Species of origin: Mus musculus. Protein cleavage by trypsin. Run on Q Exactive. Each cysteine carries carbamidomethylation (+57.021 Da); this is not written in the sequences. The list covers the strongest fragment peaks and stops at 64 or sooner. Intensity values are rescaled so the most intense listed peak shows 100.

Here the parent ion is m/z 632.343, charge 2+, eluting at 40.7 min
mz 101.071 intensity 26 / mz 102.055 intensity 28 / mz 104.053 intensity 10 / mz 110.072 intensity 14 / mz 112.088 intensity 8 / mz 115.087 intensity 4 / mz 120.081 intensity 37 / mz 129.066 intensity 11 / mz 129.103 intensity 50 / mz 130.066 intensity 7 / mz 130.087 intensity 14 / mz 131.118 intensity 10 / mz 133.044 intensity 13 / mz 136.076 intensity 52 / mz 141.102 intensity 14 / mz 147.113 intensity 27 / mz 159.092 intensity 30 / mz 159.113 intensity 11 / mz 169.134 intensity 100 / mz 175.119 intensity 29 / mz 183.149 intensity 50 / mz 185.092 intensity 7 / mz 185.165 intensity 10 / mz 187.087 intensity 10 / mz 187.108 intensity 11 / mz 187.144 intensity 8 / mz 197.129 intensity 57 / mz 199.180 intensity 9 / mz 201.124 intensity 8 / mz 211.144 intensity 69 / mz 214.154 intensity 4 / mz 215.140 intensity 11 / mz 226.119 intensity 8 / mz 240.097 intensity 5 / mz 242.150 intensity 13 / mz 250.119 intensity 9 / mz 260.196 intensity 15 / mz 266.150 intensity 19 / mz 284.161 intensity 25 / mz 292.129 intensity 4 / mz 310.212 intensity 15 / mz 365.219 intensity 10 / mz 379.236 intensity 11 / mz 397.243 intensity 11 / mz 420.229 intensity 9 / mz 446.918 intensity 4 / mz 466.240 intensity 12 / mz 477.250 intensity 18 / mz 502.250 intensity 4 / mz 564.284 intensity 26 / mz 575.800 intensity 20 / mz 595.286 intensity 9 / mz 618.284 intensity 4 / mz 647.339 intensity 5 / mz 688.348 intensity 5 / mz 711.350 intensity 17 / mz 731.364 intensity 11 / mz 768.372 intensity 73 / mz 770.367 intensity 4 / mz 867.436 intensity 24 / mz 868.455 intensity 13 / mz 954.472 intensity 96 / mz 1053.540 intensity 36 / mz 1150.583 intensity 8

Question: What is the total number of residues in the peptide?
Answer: Length: 12 residues.

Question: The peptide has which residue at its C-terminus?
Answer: K, lysine.

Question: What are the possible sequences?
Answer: LPVSVGFSGCLK
Estimated confidence: 0.99

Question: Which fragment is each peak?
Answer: {"int. PV-CO": 169.134, "y9+": 954.472, "y7+": 768.372, "b2+": 211.144, "int. PV": 197.129, "a2+": 183.149, "y1-H2O+": 129.103, "imm(F)": 120.081, "y10+": 1053.540, "y1+": 147.113, "y5+": 564.284, "int. PVS": 284.161, "y8+": 867.436, "y11++": 575.800, "int. PVS-H2O": 266.150, "y4+": 477.250, "y6+": 711.350, "b3+": 310.212, "y2+": 260.196, "y1-NH3+": 130.087, "imm(C(cam))": 133.044, "b4-H2O+": 379.236, "int. VS-CO": 159.113, "b4+": 397.243, "int. VS": 187.108, "y3+": 420.229, "y11+": 1150.583, "int. GFS": 292.129}

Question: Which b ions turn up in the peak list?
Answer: b2, b3 and b4.

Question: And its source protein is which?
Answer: Laminin subunit alpha-5 (Lama5, Q61001), residues 3479 to 3490; the same sequence is also encoded elsewhere (other genes: 1).

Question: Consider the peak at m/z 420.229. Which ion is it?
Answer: You are looking at y3+ at m/z 420.229, which corresponds to the last 3 residues (CLK), charge 1+.